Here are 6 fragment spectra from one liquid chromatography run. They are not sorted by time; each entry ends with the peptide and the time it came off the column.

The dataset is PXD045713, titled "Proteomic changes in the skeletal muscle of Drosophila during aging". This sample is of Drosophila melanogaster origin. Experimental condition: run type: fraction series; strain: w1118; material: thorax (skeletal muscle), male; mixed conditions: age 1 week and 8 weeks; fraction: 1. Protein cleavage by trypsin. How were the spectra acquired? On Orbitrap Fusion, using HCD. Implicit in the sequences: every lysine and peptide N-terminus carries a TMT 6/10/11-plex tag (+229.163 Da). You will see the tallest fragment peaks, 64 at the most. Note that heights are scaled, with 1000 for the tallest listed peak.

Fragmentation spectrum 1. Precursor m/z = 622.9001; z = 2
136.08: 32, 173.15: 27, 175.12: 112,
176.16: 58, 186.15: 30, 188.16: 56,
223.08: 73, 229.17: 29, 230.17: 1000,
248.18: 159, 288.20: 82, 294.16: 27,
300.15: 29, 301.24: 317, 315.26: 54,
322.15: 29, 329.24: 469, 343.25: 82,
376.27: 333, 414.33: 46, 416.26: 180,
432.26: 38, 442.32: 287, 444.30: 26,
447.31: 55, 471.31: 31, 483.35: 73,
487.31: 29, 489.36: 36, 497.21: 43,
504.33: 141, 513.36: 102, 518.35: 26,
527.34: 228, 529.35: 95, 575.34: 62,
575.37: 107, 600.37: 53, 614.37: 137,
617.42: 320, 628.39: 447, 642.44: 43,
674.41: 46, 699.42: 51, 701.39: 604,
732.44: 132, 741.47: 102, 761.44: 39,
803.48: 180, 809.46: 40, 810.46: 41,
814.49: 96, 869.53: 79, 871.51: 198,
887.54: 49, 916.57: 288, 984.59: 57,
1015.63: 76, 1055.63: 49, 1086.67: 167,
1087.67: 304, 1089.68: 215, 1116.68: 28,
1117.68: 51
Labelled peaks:
230.17 → intact tag
329.24 → b1
628.39 → b4
376.27 → y1
617.42 → y3
301.24 → a1
916.57 → y6
442.32 → b2
803.48 → y5
504.33 → y2
732.44 → y4
513.36 → b3
741.47 → b5
869.53 → b6
414.33 → a2
300.15 → internal LAD
487.31 → y2-NH3
What it could be:
* VLADLQK	secure, 99%
Probably co-isolated: ITMVSSGTGDIGAAK [z=3] - b2 444.30, y2 447.31, y3 518.35, b3 575.34, y4 575.37, b4 674.41, b5 761.44
RT: 68.5 min

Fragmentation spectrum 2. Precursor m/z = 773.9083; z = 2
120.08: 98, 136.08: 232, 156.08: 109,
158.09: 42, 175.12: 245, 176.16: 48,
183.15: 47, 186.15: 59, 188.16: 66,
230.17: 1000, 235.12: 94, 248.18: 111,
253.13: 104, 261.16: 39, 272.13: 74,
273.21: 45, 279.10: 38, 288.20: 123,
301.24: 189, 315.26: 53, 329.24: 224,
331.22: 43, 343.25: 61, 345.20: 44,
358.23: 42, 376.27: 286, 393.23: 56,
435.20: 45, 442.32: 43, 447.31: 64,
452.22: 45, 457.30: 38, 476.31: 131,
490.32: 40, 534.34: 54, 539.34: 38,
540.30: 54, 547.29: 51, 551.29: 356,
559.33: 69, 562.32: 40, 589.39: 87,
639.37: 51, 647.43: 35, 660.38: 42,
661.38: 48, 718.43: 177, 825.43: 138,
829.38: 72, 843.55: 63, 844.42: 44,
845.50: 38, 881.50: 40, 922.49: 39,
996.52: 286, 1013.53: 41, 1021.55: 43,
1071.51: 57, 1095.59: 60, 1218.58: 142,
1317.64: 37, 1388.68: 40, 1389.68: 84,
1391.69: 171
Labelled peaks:
230.17 → intact tag
551.29 → y4
996.52 → b6
175.12 → y1
136.08 → imm Y
329.24 → b1
301.24 → a1
718.43 → b4
1218.58 → y9
476.31 → b2
120.08 → imm F
589.39 → b3
272.13 → y2-NH3
829.38 → y6
1095.59 → b7
1071.51 → y8
435.20 → y3-NH3
452.22 → y3
158.09 → y1-NH3
881.50 → b5
261.16 → internal FL
279.10 → internal YD
What it could be:
* VFLEYDVYNR	secure, 99%
RT: 87.1 min

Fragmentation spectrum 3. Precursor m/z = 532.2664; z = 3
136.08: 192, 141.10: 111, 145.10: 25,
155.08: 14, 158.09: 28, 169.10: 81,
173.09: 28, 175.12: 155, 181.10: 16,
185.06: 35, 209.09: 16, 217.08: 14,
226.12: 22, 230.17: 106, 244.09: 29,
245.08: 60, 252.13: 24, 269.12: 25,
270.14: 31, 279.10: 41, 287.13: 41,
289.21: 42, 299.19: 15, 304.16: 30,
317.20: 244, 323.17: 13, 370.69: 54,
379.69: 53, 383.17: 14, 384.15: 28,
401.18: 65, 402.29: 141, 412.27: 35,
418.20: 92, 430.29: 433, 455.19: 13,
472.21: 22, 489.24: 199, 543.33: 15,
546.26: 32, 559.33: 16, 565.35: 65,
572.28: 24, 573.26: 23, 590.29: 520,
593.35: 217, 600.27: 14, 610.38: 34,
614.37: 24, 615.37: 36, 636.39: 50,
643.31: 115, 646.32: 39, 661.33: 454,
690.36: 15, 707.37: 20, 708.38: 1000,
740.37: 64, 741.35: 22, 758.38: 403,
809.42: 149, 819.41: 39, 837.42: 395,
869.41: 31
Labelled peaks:
708.38 → b4
590.29 → y5
661.33 → y6
430.29 → b2
758.38 → y7
837.42 → b5
317.20 → b1
593.35 → b3
489.24 → y4
136.08 → imm Y
175.12 → y1
809.42 → a5
402.29 → a2
643.31 → y6-H2O
141.10 → internal PA-CO
230.17 → intact tag
418.20 → y3
169.10 → internal PA
401.18 → y3-NH3
565.35 → a3
740.37 → y7-H2O
245.08 → internal DE
370.69 → y7-H2O^2+
379.69 → y7^2+
289.21 → a1
287.13 → y2-NH3
279.10 → internal YD
819.41 → b5-H2O
412.27 → b2-H2O
869.41 → y8-H2O
270.14 → internal PAT
304.16 → y2
244.09 → internal NE
173.09 → internal AT
158.09 → y1-NH3
145.10 → internal AT-CO
252.13 → internal PAT-H2O
572.28 → y5-H2O
573.26 → y5-NH3
472.21 → y4-NH3
741.35 → y7-NH3
690.36 → b4-H2O
155.08 → internal AT-H2O
217.08 → internal DE-CO
What it could be:
* SIYDEPATANER	secure, 99%
RT: 33.5 min

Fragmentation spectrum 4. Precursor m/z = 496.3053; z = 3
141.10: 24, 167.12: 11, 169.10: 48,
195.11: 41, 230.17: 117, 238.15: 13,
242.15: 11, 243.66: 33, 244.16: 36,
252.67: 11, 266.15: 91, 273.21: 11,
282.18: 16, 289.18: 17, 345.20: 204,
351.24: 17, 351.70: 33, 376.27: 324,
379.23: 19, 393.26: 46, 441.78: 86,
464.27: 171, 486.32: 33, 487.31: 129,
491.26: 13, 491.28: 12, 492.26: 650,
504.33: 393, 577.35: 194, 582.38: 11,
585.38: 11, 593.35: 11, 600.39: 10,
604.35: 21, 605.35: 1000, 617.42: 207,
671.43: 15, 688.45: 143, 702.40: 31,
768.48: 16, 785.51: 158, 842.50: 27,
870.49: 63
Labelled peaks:
605.35 → b3
492.26 → b2
504.33 → y2
376.27 → y1
617.42 → y3
345.20 → b1
577.35 → a3
464.27 → a2
785.51 → y5
688.45 → y4
487.31 → y2-NH3
230.17 → intact tag
266.15 → internal PPA
441.78 → y6^2+
870.49 → b6
169.10 → internal PA
393.26 → y5^2+
195.11 → internal PP
244.16 → y2-NH3^2+
486.32 → y2-H2O
702.40 → b4
842.50 → a6
141.10 → internal PA-CO
379.23 → internal IPPA
768.48 → y5-NH3
282.18 → internal PAL
671.43 → y4-NH3
167.12 → internal PP-CO
252.67 → y2^2+
242.15 → internal LQ
600.39 → y3-NH3
What it could be:
* DFIPPALQK	secure, 99%
RT: 92.8 min

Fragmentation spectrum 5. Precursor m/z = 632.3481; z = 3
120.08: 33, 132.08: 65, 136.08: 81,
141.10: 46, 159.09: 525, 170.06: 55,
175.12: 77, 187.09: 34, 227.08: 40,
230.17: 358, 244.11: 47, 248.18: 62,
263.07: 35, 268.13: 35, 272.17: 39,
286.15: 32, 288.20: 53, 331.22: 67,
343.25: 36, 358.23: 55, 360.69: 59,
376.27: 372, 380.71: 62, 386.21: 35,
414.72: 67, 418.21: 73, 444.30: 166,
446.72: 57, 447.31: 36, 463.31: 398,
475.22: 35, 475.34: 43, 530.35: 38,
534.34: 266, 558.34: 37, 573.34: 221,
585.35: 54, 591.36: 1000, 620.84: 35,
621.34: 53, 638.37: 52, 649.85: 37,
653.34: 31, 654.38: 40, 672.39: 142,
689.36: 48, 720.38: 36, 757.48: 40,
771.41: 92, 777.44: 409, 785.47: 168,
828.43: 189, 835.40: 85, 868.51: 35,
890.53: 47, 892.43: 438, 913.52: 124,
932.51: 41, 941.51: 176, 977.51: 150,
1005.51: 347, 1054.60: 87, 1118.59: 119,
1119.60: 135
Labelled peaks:
591.36 → y4
159.09 → imm W
892.43 → b6
777.44 → y5
463.31 → y2
376.27 → y1
230.17 → intact tag
1005.51 → b7
534.34 → y3
573.34 → b3
828.43 → b6-CH4SO
941.51 → b7-CH4SO
444.30 → b2
977.51 → a7
1119.60 → b8 isotope
1118.59 → b8
771.41 → b5-CH4SO
1054.60 → b8-CH4SO
835.40 → b5
331.22 → b1
380.71 → y5-NH3^2+
244.11 → internal WG
890.53 → y6
720.38 → b4
263.07 → internal M(ox)D
653.34 → y10-NH3^2+
What it could be:
* TIEM(ox)DGLLWGASK	secure, 99%
RT: 93.1 min

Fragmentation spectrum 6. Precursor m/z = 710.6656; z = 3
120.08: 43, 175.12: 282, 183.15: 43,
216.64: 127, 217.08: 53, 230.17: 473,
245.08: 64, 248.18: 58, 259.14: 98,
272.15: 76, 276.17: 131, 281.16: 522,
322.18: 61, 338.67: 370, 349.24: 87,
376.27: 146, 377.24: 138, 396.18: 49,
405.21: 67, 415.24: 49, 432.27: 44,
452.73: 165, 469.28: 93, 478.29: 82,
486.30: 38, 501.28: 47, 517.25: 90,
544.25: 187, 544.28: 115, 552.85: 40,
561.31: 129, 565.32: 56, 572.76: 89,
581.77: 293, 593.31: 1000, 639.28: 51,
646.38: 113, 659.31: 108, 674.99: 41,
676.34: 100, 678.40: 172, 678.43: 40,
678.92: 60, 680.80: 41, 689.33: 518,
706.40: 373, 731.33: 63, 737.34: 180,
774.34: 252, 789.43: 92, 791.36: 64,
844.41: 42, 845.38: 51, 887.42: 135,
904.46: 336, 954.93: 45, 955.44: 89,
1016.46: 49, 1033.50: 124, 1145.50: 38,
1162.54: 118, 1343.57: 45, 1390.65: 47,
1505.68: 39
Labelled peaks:
593.31 → b3
281.16 → y4^2+
689.33 → parent-CH4SO^3+
230.17 → intact tag
706.40 → b4
338.67 → y5^2+
904.46 → b6-CH4SO
581.77 → y9^2+
175.12 → y1
774.34 → y6-NH3
678.40 → a4
452.73 → y7^2+
377.24 → b1
887.42 → y7-NH3
276.17 → y2
561.31 → y4
216.64 → y3^2+
1033.50 → b7-CH4SO
1162.54 → b8-CH4SO
544.28 → y4-NH3
659.31 → y5-NH3
676.34 → y5
259.14 → y2-NH3
789.43 → b5-CH4SO
517.25 → y8^2+
572.76 → y9-H2O^2+
349.24 → a1
478.29 → b2
272.15 → y4-H2O^2+
791.36 → y6
245.08 → internal DE
565.32 → a3
217.08 → internal TD
639.28 → y10^2+
415.24 → y3-NH3
1016.46 → y8-NH3
396.18 → y6^2+
1390.65 → b10-CH4SO
432.27 → y3
120.08 → imm F
1505.68 → b11-CH4SO
1145.50 → y9-NH3
What it could be:
* FTDIM(ox)DEEIDDERTR	secure, 99%
RT: 49.4 min